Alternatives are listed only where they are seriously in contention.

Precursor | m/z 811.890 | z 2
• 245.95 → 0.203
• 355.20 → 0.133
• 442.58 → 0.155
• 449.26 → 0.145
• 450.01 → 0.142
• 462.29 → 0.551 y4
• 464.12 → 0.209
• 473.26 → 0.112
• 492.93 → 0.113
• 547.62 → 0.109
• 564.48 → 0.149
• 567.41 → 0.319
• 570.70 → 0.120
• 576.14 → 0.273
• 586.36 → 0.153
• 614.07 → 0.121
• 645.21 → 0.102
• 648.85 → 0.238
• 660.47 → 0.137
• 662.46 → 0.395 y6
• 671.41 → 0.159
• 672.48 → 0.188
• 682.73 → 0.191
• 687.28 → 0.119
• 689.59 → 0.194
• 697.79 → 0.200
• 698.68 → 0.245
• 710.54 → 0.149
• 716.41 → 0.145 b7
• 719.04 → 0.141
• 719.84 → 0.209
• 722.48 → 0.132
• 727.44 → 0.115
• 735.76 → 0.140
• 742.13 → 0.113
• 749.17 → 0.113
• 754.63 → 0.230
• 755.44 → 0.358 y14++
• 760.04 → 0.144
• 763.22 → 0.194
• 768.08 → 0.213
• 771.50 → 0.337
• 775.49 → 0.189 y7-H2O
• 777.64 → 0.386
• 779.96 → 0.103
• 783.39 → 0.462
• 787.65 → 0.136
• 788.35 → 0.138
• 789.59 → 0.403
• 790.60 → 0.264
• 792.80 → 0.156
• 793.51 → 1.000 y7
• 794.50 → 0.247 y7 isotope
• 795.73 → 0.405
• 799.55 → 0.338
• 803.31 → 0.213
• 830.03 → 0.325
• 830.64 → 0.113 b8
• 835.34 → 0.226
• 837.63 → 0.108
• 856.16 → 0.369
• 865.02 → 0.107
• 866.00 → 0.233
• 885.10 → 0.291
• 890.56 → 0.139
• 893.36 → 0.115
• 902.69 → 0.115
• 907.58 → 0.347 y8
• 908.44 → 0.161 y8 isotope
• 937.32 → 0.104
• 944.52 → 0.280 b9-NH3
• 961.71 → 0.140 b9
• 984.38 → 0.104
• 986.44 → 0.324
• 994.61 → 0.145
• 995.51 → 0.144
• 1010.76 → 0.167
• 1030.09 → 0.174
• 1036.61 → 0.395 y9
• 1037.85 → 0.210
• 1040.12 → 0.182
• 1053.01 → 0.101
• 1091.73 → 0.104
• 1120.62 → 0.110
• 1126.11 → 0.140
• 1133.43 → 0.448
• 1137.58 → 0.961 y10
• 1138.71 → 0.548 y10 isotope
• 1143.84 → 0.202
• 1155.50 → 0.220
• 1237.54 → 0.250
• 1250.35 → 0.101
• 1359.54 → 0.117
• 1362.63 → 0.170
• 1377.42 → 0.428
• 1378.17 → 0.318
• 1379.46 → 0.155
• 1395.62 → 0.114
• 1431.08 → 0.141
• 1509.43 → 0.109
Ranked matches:
1. IN[+0.9840]GTVTENMSLTDAR, 85%
2. INGTVTEN[+0.9840]MSLTDAR, 10%
Positional isomers that this scan does not fully resolve.
Modified residues: deamidation on N2
Formula: C65H111N19O27S
From protein: Tight junction protein 2 (TJP2, Q9UDY2)
Residues: 353-367
Species: Homo sapiens
Neutral mass: 1621.765 Da
Residues whose order the peaks leave open: N2-V5, S10-L11, T12-R15

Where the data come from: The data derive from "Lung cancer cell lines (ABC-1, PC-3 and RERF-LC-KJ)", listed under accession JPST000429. The specimen is from Homo sapiens. Protein digestion was performed with trypsin. The instrument was LTQ Orbitrap, and the fragmentation method was CID. Fragment tolerance: 0.5 m/z.